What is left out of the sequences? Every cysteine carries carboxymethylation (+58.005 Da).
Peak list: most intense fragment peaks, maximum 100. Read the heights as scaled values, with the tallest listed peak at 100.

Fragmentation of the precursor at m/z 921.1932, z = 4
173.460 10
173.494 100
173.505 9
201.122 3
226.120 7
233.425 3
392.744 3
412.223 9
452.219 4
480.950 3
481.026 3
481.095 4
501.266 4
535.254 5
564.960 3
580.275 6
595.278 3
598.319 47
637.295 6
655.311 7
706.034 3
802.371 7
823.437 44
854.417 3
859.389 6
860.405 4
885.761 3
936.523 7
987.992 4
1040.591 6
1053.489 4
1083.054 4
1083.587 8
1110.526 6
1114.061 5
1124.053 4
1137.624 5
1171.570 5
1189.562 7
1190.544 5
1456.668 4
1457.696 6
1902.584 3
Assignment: TGDAGPVGP[Oxidation]P[Oxidation]GPPGPP[Oxidation]GPPGPPSGGFDFSFLPQPPQEK, 15%; alternatively TGDAGPVGPP[Oxidation]GPP[Oxidation]GP[Oxidation]PGPPGPPSGGFDFSFLPQPPQEK, 15%; alternatively TGDAGPVGP[Oxidation]P[Oxidation]GPPGPPGPP[Oxidation]GPPSGGFDFSFLPQPPQEK, 5%
Peak identities (first sequence):
PQ internal: 226.120
y7^2: 412.223
PPQE internal: 452.219
y4: 501.266
P[Oxidation]P[Oxidation]GPPG internal: 535.254
b7-H2O: 580.275
y5: 598.319
b8-H2O: 637.295
b8: 655.311
y7: 823.437
y8: 936.523
y18^2: 987.992
y9: 1083.587
b14-H2O: 1171.570
b14: 1189.562
b17: 1456.668
y29^2: 1457.696

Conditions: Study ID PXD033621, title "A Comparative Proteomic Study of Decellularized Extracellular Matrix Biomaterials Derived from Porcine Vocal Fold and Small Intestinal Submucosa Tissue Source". In terms of species, the sample is from Sus scrofa. Sample details: material: vocal fold; treatment: decellularized. Protease for the digest: trypsin. Source instrument: Orbitrap Fusion.